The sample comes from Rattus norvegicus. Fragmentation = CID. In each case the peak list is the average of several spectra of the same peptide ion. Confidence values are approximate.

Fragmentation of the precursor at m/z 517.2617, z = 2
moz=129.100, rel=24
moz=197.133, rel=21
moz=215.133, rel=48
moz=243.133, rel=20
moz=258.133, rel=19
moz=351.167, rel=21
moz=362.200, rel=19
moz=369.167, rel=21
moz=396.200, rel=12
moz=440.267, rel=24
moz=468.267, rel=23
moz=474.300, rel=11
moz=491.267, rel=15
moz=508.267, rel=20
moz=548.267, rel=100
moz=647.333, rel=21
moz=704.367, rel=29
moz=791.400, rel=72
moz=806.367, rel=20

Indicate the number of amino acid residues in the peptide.
It has 10 residues.

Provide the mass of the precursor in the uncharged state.
The value is 1032.509 Da, the product of (m/z − 1.00728) and 2.

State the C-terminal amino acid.
Lysine (K)

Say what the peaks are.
[(362.200, "y3 +SQK"), (548.267, "y5 +GE"), (647.333, "y6 +V"), (704.367, "y7 +G"), (791.400, "y8 +S"), (396.200, "y8++"), (243.133, "b2 +EI"), (129.100, "y1-H2O"), (369.167, "b4-H2O"), (215.133, "a2"), (508.267, "p-H2O++")]

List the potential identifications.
{"EISGVGESQK": "99%"}

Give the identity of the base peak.
The signal at m/z 548.267 corresponds to y5, namely the last 5 residues (GESQK), charge 1+.

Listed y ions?
y3, y5, y6, y7 and y8.

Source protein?
Protein piccolo (Pclo, Q9JKS6), residues 1531 to 1540.

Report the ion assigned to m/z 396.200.
m/z 396.200 represents y8++, namely the last 8 residues (SGVGESQK), charge 2+.